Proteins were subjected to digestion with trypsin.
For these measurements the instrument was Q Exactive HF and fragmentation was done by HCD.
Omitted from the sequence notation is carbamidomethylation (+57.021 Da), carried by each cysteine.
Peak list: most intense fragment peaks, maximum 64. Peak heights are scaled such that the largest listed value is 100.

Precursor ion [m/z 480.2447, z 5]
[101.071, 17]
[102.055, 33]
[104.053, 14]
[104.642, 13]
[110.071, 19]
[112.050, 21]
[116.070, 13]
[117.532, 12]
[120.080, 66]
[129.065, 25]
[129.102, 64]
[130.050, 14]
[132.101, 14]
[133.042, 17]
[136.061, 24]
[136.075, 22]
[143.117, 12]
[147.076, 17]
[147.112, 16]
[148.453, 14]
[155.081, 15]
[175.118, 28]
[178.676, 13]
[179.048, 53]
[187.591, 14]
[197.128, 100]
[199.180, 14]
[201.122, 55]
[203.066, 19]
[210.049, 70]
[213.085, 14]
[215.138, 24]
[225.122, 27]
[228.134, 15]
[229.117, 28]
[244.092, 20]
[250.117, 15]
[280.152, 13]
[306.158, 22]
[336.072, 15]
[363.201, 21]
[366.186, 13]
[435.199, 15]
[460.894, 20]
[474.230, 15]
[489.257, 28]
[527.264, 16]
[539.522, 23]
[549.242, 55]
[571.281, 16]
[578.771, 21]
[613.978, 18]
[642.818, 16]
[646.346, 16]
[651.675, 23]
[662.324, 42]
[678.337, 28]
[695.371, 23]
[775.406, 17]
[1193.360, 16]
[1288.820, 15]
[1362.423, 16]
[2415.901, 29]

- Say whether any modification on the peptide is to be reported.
  No, there is none to report.

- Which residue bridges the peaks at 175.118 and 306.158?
  The difference is 131.040, which corresponds to methionine (M), residue mass 131.040.

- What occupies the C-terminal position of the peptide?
  R, arginine.

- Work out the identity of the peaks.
  549.242 = y4, 662.324 = y5, 102.055 = a1, 678.337 = y11(2+), 175.118 = y1, 225.122 = b2-18, 215.138 = a2, 651.675 = y16(3+), 306.158 = y2, 578.771 = y9(2+), 110.071 = Imm-H, 613.978 = y15(3+), 101.071 = Imm-Q, 775.406 = y6, 571.281 = y14(3+), 642.818 = y10(2+), 435.199 = y3, 104.053 = Imm-M

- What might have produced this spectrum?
  1. EISDLKDQLAKDEHLLNEMR - almost certain, 99%

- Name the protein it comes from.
  Rootletin-like isoform X1 (LOC116290534, A0A6P8HCS5, Actinia tenebrosa), residues 1348 to 1367.

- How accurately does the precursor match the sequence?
  Calculation gives m/z 480.2474, hence an error of -5.6 ppm.

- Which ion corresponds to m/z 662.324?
  m/z 662.324 is labelled y5, which refers to the last 5 residues (LNEMR), charge 1+.

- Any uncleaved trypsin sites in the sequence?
  2 skipped, after K6 and K11.